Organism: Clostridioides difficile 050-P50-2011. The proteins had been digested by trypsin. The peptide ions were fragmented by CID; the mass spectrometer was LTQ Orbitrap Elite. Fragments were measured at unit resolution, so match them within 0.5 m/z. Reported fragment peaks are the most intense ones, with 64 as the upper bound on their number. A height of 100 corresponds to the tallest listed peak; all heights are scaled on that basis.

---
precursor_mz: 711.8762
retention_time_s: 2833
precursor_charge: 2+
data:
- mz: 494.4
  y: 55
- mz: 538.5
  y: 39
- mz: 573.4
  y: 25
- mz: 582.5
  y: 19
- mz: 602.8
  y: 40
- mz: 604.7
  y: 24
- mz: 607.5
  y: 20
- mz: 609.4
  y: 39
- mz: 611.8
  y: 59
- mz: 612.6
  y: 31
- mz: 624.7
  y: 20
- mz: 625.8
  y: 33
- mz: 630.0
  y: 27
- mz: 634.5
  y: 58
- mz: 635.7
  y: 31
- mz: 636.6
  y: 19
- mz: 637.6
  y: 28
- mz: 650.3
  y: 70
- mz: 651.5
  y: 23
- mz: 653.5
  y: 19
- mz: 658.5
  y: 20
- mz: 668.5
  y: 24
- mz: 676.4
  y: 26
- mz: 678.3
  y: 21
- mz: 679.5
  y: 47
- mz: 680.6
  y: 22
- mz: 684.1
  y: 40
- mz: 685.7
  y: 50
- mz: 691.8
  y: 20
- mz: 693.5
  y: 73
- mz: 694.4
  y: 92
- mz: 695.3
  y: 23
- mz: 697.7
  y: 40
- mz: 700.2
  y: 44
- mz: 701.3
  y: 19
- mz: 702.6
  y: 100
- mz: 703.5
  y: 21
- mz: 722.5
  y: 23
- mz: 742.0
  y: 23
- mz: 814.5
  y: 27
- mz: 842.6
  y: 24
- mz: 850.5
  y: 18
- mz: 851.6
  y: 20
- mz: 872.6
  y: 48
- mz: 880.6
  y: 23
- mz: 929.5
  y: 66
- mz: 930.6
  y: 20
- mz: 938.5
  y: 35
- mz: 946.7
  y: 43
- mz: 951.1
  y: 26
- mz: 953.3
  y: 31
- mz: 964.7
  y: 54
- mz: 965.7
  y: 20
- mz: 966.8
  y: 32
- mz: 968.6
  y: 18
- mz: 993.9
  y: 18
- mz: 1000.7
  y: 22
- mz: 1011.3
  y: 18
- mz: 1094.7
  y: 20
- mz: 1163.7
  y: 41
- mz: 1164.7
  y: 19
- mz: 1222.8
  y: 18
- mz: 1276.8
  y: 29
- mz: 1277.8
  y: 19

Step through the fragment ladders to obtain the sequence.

Charge 2+ and m/z 711.8762 put the neutral mass of the precursor at 1421.738 Da.

y series (read from the C-terminus; start 19.018, water plus a proton):
y 494.4: +475.4 = an unresolved gap
y 609.4: +115.0 = D
y 722.5: +113.1 = L/I
y 850.5: +128.0 = K/Q
y 964.7: +114.2 = N
y 1222.8: +258.1 = a mass that would fit E + E
Subtracting the last y ion from MH+: 199.9 = a gap (could be A + E, or C + P, or L/I + S, or T + V, in either order)

b ions in order from the N-terminus, measured from a proton (1.007):
b 814.5: +813.5 = an unresolved gap
b 929.5: +115.0 = D
b 1000.7: +71.2 = A
b 1163.7: +163.0 = Y
b 1276.8: +113.1 = L/I
Interval from the last b ion to the full peptide (MH+ less H2O): 127.9 = K/Q

Together the steps give <199.9><258.1>N(K/Q)LDAYL(K/Q), with each open stretch written as its mass. Mass does not tell L from I, so L stands for either.

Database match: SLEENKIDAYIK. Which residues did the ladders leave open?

Gap 199.9 -> SL (200.116)
Gap 258.1 -> EE (258.085)
The whole peptide comes to 1421.740 Da, against 1421.738 measured.

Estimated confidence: confident, 99%
Identified fragments: 494.4 is y4, 582.5 is b10^2, 609.4 is y5, 668.5 is y11^2, 722.5 is y6, 814.5 is b7, 850.5 is y7, 929.5 is b8, 930.6 is b8 iso1, 964.7 is y8, 965.7 is y8 iso1, 1000.7 is b9, 1163.7 is b10, 1164.7 is b10 iso1, 1222.8 is y10, 1276.8 is b11, 1277.8 is b11 iso1